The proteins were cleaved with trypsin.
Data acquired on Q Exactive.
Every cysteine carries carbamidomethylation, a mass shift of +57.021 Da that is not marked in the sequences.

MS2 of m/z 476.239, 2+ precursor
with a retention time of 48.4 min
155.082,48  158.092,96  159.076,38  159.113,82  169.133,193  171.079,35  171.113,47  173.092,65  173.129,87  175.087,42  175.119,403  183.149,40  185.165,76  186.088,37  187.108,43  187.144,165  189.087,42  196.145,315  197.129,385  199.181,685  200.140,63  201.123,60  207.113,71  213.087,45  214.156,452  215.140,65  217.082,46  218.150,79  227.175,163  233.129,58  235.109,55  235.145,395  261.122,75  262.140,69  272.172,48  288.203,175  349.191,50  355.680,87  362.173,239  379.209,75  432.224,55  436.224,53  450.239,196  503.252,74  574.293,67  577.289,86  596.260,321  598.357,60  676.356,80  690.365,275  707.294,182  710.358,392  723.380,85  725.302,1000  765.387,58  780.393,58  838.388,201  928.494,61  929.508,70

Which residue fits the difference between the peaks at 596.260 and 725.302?
The step is 129.042; glutamate (E) has residue mass 129.043 and matches it.

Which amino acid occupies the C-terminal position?
R (arginine).

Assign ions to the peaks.
175.119: y(1) +R; 379.209: y(3) +GF; 596.260: y(5) +GC; 725.302: y(6) +E; 838.388: y(7) +I; 227.175: b(2) +LI; 158.092: y(1)-NH3; 707.294: y(6)-H2O; 199.181: a(2)

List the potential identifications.
LIEGCGFR, probability 0.98

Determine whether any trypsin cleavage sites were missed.
The peptide contains none.

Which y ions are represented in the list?
y1, y3, y5, y6 and y7.

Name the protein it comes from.
Succinate--CoA ligase [ADP-forming] subunit beta, mitochondrial (PHATRDRAFT_26921, B7FXA2, Phaeodactylum tricornutum), residues 398 to 405; number of other genes with the same peptide: 1.